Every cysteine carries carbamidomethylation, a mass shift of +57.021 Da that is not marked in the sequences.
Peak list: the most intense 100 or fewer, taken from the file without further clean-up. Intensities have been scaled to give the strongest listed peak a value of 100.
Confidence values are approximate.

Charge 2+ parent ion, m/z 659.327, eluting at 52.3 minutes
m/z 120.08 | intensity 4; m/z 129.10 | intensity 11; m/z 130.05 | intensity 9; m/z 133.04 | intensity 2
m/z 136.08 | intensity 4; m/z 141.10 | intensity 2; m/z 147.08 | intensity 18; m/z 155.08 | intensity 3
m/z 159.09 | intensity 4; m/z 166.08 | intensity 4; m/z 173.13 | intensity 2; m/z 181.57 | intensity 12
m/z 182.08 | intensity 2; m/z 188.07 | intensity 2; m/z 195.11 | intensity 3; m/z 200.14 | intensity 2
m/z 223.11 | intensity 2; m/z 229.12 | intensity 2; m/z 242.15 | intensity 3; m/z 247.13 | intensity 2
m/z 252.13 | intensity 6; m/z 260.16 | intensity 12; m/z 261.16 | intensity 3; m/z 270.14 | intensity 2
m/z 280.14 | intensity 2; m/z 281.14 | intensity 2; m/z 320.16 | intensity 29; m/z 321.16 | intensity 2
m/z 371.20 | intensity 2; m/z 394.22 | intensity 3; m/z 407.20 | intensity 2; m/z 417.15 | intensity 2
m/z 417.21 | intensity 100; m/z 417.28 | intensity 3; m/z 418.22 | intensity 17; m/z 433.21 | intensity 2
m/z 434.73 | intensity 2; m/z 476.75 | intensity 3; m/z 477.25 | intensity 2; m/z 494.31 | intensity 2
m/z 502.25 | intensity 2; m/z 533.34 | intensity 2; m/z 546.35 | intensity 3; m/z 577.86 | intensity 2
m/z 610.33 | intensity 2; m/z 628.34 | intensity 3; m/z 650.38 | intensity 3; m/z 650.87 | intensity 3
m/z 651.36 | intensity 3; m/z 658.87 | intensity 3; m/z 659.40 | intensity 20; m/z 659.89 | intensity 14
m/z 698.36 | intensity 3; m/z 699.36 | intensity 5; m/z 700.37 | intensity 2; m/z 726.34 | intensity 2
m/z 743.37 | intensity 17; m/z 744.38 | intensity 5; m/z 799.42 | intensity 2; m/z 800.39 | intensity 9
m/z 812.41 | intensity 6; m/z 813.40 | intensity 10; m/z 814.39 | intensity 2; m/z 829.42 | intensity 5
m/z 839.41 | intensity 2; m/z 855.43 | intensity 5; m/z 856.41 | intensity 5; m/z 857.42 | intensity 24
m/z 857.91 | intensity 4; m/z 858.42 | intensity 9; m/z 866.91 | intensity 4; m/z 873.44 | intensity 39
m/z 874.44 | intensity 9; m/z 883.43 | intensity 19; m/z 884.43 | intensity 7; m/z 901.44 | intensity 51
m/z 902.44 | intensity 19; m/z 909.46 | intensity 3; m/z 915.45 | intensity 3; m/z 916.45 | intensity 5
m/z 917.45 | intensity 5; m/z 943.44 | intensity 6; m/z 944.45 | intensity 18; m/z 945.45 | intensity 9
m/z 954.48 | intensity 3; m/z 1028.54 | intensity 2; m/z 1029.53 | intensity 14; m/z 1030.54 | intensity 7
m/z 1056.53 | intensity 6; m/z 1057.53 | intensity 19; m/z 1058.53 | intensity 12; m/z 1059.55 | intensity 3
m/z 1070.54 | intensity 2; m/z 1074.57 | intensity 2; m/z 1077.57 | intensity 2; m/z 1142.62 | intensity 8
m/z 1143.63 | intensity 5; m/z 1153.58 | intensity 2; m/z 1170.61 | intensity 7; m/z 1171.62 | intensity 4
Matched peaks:
166.08	y1 +F
223.11	y2 +G
320.16	y3 +P
417.21	y4 +P
628.34	b6
743.37	b7 +D
800.39	b8 +G
901.44	b9 +T
610.33	b6-H2O
726.34	b7-NH3
883.43	b9-H2O
873.44	a9
252.13	int PPG
120.08	F immonium
321.16	y3+i
418.22	y4+i
744.38	b7+i
874.44	a9+i
884.43	b9-H2O+i
902.44	b9+i
Candidate: ERLTGADGTPPGF
Confidence: 0.99
Modifications: none; Molecular formula: C57H88N16O20; Calculated mass: 1316.6361 Da; Matched intensity: 46%; Backbone bonds with an ion: 7 of 12; Protein match: Mitochondrial 2-oxoglutarate/malate carrier protein (SLC25A11, Q02978); Location: 107-119; Species: Homo sapiens

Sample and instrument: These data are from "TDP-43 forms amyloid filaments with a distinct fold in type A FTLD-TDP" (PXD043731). Source species: Homo sapiens. Cleaved with chymotrypsin. Fragmentation: HCD; instrument: Orbitrap Eclipse.